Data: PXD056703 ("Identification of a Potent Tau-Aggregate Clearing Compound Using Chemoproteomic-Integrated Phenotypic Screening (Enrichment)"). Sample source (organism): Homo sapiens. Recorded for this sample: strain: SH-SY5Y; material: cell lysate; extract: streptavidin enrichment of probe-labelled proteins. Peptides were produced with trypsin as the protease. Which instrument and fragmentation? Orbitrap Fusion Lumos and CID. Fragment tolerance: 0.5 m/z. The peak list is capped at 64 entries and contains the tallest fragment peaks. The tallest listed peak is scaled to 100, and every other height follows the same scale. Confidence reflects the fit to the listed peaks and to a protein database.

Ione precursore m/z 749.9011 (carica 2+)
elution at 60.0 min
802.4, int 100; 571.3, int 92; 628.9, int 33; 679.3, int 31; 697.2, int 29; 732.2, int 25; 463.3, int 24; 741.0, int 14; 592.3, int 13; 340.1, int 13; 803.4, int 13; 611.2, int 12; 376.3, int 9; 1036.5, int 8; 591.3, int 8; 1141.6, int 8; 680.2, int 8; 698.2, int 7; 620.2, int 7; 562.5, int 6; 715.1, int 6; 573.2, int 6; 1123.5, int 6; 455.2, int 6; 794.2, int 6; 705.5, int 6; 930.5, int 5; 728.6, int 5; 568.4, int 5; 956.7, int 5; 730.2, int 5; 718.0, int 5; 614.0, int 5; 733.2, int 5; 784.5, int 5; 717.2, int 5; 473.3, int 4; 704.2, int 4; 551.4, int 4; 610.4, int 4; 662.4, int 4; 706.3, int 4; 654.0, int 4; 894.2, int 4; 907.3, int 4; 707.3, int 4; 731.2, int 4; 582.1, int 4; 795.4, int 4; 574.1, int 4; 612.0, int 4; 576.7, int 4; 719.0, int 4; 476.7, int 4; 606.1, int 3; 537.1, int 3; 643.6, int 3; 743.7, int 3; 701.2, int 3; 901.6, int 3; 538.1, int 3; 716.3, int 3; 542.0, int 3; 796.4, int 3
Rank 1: ELDPNQPLESK(tmt) - high
Calculated monoisotopic mass: 1497.7878 Da
Mass error: -0.1 ppm
Matched intensity: 65%
Bond coverage: 9 of 10
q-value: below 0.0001
Protein's organism: Homo sapiens
Observed mass: 1497.788 Da
Matched peaks:
y1	376.3
y2	463.3
y3	592.3
y4	705.5
y5	802.4
y6	930.5
y8	1141.6
y8^2	571.3
y9^2	628.9
b4	455.2
b6	697.2
b9	1036.5
b10	1123.5
y5-H2O	784.5
b3-H2O	340.1
b6-H2O	679.3
parent-H2O^2	741.0
b6 M+1	698.2
y5 M+1	803.4